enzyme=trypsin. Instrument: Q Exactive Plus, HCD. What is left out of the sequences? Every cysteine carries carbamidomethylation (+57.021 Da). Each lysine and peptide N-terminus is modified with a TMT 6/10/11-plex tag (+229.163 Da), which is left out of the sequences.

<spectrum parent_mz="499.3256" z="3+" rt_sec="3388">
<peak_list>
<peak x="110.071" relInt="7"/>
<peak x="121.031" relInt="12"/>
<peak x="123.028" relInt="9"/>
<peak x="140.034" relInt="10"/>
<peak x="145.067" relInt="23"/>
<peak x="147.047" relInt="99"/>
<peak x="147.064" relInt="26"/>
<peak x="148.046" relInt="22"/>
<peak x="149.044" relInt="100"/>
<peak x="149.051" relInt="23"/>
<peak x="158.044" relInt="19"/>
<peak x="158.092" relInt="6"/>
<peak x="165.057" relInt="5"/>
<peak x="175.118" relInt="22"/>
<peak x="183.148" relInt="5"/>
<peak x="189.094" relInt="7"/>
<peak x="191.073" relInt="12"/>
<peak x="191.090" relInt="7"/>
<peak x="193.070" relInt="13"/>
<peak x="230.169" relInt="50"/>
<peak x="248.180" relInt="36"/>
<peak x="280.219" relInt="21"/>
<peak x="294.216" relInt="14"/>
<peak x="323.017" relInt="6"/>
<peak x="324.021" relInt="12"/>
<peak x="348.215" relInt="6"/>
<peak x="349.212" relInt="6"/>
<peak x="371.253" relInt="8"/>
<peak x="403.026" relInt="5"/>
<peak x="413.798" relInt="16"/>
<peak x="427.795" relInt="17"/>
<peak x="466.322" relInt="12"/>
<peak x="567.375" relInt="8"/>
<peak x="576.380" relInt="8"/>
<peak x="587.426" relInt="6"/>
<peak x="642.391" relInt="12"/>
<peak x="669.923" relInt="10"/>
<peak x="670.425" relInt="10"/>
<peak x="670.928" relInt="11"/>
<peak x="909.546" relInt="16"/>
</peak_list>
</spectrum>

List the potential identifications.
KPGLPLSVAR (99%)

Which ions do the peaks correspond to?
y1 at 175.118 | y6 at 642.391 | y9 at 909.546 | b1 at 587.426 | b1^2 at 294.216 | b3^2 at 371.253 | b4^2 at 427.795 | b7^2 at 576.380 | y1-NH3 at 158.092 | b7-H2O^2 at 567.375 | whole tag at 230.169

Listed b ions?
b1, b3, b4 and b7.

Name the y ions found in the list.
y1, y6 and y9.